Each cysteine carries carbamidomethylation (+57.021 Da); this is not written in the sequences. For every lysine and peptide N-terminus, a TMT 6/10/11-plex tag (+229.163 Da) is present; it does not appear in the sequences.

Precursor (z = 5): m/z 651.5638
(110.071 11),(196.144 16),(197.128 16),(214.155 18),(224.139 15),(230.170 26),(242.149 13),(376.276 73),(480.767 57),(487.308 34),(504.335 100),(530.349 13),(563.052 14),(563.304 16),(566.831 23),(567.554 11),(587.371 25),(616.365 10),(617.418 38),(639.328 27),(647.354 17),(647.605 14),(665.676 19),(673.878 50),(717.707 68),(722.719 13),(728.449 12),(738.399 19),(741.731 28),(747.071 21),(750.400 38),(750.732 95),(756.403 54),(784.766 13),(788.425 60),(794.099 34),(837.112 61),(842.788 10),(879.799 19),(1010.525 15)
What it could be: {"GKQTMQVDEHARPQTTLEQLQK": 0.99}
Elemental formula: C131[13C]12H240N37[15N]3O43S | Calculated mass: 3252.7857 Da | Precursor error: -1.0 ppm | Protein match: 3-ketoacyl-CoA thiolase, mitochondrial (ACAA2, P42765) | Position in protein: 213-234 | Order not fixed by the main ion series: G1-Q6, H10-T15
Assignments:
110.071 imm. H
214.155 internal QL-28
230.170 whole tag
242.149 internal QL
376.276 y1
487.308 y2-17
504.335 y2
566.831 b6^2+
587.371 internal KQT
616.365 b7^2+
617.418 y3
673.878 b8^2+
722.719 b15^3+
728.449 y4-17
738.399 b9^2+
756.403 b16^3+
794.099 b17^3+
837.112 b18^3+
879.799 b19^3+

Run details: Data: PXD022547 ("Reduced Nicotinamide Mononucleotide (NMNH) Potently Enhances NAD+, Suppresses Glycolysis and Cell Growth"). The sample analysed here came from Homo sapiens. Sample conditions: material: cultured cells. Proteolysis: trypsin. Acquired on Orbitrap Fusion Lumos with HCD.